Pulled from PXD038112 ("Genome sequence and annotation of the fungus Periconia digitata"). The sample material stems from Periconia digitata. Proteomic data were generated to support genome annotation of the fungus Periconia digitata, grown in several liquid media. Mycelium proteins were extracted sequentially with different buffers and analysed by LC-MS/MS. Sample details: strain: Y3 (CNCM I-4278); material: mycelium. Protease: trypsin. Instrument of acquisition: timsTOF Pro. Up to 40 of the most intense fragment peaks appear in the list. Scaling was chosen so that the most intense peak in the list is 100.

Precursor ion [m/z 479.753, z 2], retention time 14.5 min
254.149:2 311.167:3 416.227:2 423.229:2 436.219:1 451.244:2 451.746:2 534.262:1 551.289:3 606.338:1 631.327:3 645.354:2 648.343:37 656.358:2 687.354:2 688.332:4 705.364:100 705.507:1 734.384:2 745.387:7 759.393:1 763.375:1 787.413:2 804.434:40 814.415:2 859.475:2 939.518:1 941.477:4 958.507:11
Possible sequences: {"GPVGPQFTR": 0.99}
Monoisotopic mass: 957.5032 Da
Bonds covered: 6 of 8
Precursor neutral mass: 957.491 Da
Residues whose order the peaks leave open: F7-R9
Labelled peaks: 423.229 -> y3; 551.289 -> y4; 648.343 -> y5; 705.364 -> y6; 804.434 -> y7; 451.244 -> y8++; 254.149 -> b3; 311.167 -> b4; 534.262 -> y4-NH3; 631.327 -> y5-NH3; 687.354 -> y6-H2O; 688.332 -> y6-NH3; 787.413 -> y7-NH3; 958.507 -> precursor